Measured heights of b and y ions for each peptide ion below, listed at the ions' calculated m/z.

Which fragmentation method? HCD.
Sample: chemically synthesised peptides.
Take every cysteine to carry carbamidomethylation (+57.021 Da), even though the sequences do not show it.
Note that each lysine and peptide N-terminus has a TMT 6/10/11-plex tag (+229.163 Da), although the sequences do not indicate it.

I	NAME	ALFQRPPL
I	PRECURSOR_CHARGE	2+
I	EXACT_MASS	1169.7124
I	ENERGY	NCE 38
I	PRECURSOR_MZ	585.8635
229.1547;430 [y2],
301.2073;330 [b1],
326.2074;1000 [y3],
414.2914;390 [b2],
423.2634;710 [b5^2],
471.7898;50 [b6^2],
482.3085;50 [y4],
520.3162;50 [b7^2],
561.3598;390 [b3],
610.3671;60 [y5],
689.4184;230 [b4],
757.4355;160 [y6],
845.5195;110 [b5],
870.5196;190 [y7],
942.5723;70 [b6]
END

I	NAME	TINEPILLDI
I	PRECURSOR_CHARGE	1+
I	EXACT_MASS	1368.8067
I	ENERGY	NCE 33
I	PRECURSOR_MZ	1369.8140
331.2179;240 [b1],
444.3019;240 [b2],
558.3448;350 [b3],
683.4338;70 [y6],
687.3875;1000 [b4],
784.4402;250 [b5],
897.5243;530 [b6],
1010.6083;460 [b7],
1123.6924;220 [b8],
1238.7194;280 [b9]
END

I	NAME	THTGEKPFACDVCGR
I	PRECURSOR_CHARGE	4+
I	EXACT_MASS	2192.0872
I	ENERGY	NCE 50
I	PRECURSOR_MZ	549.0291
175.1190;670 [y1],
232.1404;310 [y2],
234.6420;620 [b2^2],
285.1659;300 [b3^2],
313.6766;370 [b4^2],
331.2179;1000 [b1],
371.5536;80 [b6^3],
378.1979;190 [b5^2],
392.1711;580 [y3],
468.2768;780 [b2],
491.2395;920 [y4],
556.8268;180 [b6^2],
569.3245;120 [b3],
606.2664;330 [y5],
626.3459;150 [b4],
755.3885;230 [b5],
766.2971;270 [y6],
837.3342;240 [y7],
984.4026;130 [y8],
1081.4553;100 [y9]
END

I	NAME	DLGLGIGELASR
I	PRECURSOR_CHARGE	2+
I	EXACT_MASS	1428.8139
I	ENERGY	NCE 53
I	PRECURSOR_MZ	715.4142
175.1190;510 [y1],
262.1510;110 [y2],
333.1881;80 [y3],
345.1971;1000 [b1],
446.2722;150 [y4],
458.2812;250 [b2],
515.3027;570 [b3],
575.3148;10 [y5],
628.3867;250 [b4],
632.3362;30 [y6],
685.4082;630 [b5],
798.4922;60 [b6],
802.4418;30 [y8],
855.5137;110 [b7],
972.5472;20 [y10],
984.5563;30 [b8],
1085.6313;50 [y11]
END

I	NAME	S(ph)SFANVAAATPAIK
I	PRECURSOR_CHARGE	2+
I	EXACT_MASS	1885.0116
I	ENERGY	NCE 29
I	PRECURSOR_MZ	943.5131
376.2757;790 [y1],
397.1686;210 [b1],
484.2006;40 [b2],
489.3598;200 [y2],
631.2690;140 [b3],
657.4497;1000 [y4],
702.3062;200 [b4],
758.4974;310 [y5],
816.3491;190 [b5],
829.5345;290 [y6],
900.5716;300 [y7],
915.4175;370 [b6],
971.6087;420 [y8],
986.4546;190 [b7],
1057.4917;150 [b8],
1070.6771;120 [y9],
1128.5288;160 [b9],
1229.5765;60 [b10],
1255.7572;110 [y11],
1489.8575;80 [y13],
1510.7504;60 [b13]
END

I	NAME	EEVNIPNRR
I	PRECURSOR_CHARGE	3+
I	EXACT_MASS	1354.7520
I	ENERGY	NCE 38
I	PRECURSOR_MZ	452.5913
175.1190;420 [y1],
271.6615;240 [y4^2],
328.2036;70 [y5^2],
331.2201;70 [y2],
359.2128;190 [b1],
385.2250;80 [y6^2],
434.7592;190 [y7^2],
445.2630;30 [y3],
488.2554;820 [b2],
499.2805;170 [y8^2],
542.3157;420 [y4],
587.3238;610 [b3],
701.3668;1000 [b4],
769.4427;40 [y6],
814.4508;80 [b5]
END

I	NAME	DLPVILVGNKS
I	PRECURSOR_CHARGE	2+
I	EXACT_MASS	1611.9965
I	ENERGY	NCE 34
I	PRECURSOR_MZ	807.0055
345.1971;1000 [b1],
458.2812;880 [b2],
463.3078;110 [y2],
555.3340;130 [b3],
577.3507;100 [y3],
578.3686;30 [y9^2],
634.3721;540 [y4],
654.4024;350 [b4],
733.4406;330 [y5],
754.4843;180 [b10^2],
767.4865;340 [b5],
846.5247;360 [y6],
880.5705;270 [b6],
959.6087;190 [y7],
979.6389;140 [b7],
1036.6604;30 [b8],
1058.6771;50 [y8],
1150.7034;20 [b9],
1155.7299;540 [y9],
1268.8140;90 [y10]
END

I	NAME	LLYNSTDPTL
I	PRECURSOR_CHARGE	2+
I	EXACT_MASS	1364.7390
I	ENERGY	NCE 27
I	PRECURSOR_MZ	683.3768
233.1496;70 [y2],
330.2024;640 [y3],
343.2543;30 [b1],
445.2293;80 [y4],
456.3383;60 [b2],
619.4017;70 [b3],
733.4446;80 [b4],
820.4766;60 [b5],
921.5243;140 [b6],
1036.5513;1000 [b7],
1234.6517;10 [b9]
END

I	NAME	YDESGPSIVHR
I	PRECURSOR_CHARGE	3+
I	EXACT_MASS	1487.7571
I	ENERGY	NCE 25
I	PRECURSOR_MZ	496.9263
175.1190;221 [y1],
206.1268;44 [y3^2],
262.6688;74 [y4^2],
312.1779;191 [y2],
354.7112;1000 [y6^2],
383.2219;412 [y7^2],
393.2336;29 [b1],
411.2463;632 [y3],
426.7379;177 [y8^2],
508.2605;206 [b2],
524.3303;250 [y4],
611.3624;456 [y5],
637.3031;323 [b3],
657.8300;88 [b10^2],
708.4152;323 [y6],
724.3351;323 [b4],
765.4366;103 [y7],
781.3566;897 [b5],
965.4413;74 [b7]
END

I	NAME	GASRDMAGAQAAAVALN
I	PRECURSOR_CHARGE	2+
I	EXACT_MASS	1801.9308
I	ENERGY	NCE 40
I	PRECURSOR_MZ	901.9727
133.0608;150 [y1],
246.1448;40 [y2],
287.1917;10 [b1],
358.2288;30 [b2],
488.2476;20 [b8^2],
523.7662;60 [b9^2],
587.7955;630 [b10^2],
601.3619;20 [b4],
623.3140;760 [b11^2],
658.8326;1000 [b12^2],
694.3511;700 [b13^2],
716.3889;70 [b5],
743.8853;80 [b14^2],
779.4039;30 [b15^2],
1046.5250;40 [b9],
1174.5836;30 [b10],
1245.6207;30 [b11],
1387.6949;30 [b13]
END

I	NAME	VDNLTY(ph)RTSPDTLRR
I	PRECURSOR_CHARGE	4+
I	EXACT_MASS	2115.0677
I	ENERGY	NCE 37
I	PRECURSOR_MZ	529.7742
175.1190;220 [y1],
222.6557;20 [y3^2],
273.1795;1000 [y4^2],
329.2386;50 [b1],
330.6930;10 [y5^2],
331.2201;20 [y2],
379.2194;80 [y6^2],
422.7354;40 [y7^2],
444.2656;260 [b2],
448.8855;10 [y10^3],
473.2592;70 [y8^2],
482.5681;10 [y11^3],
520.2628;30 [y12^3],
545.3518;40 [y4],
558.3085;300 [b3],
586.2891;30 [b7^2],
596.6194;20 [y14^3],
636.8130;20 [b8^2],
647.9926;80 [b14^3],
660.3787;10 [y5],
671.3926;50 [b4],
672.8246;20 [y10^2],
680.3290;40 [b9^2],
723.3484;60 [y11^2],
779.8905;10 [y12^2],
786.3688;340 [b11^2],
836.8927;20 [b12^2],
894.4254;30 [y14^2]
END